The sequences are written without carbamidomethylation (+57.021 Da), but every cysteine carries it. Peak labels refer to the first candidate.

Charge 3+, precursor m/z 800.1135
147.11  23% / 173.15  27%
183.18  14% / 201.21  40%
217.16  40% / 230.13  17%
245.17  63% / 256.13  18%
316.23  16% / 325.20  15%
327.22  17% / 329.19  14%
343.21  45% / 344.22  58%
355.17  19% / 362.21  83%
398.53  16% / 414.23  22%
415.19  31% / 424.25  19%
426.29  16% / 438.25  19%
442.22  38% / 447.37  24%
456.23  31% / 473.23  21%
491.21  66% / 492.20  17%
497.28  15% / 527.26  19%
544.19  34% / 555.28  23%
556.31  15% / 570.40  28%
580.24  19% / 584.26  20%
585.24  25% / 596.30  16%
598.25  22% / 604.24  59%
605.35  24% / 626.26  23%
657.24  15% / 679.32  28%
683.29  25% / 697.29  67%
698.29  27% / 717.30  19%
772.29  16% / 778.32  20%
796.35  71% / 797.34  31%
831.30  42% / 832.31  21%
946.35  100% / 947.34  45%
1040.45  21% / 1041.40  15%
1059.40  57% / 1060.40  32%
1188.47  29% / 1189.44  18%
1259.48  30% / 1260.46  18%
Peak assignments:
y1 +K 147.11
y3 +SQ 362.21
y4 +E 491.21
y5 +L 604.24
y6 +L 717.30
y7 +N 831.30
y8 +D 946.35
y9 +I 1059.40
y10 +E 1188.47
y11 +A 1259.48
b4 329.19
b5 +L 442.22
b6 +I 555.28
b7 +A 626.26
b8 +A 697.29
b9 +V 796.35
b11 +PF 1040.45
b12 2+ +V 570.40
b8-H2O 679.32
b9-H2O 778.32
a6 527.26
a7 598.25
y4 isotope 492.20
y5 isotope 605.35
b8 isotope 698.29
b9 isotope 797.34
y7 isotope 832.31
y8 isotope 947.34
y9 isotope 1060.40
y10 isotope 1189.44
y11 isotope 1260.46
Ranked matches:
- VTAGLIAAVPFVAEIDNLLESQK - confident, 99%
Elemental formula: C109H180N26O34; Calculated monoisotopic mass: 2397.3155 Da; Mass error: +1.3 ppm; Share of listed intensity explained: 58%; Backbone bonds with an ion: 17 of 22; Protein match: Integrator complex subunit 4 (IntS4, Q9W3E1); Location: 910-932; Taxon: Drosophila melanogaster; Precursor neutral mass: 2397.319 Da; Stretches of unproven order: V1-G4, P10-F11, S21-Q22

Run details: The study covers Drosophila melanogaster and Homo sapiens. Cleaved with trypsin. Acquisition was done on Orbitrap Fusion. Low-resolution MS/MS; allow 0.5 m/z on fragment masses.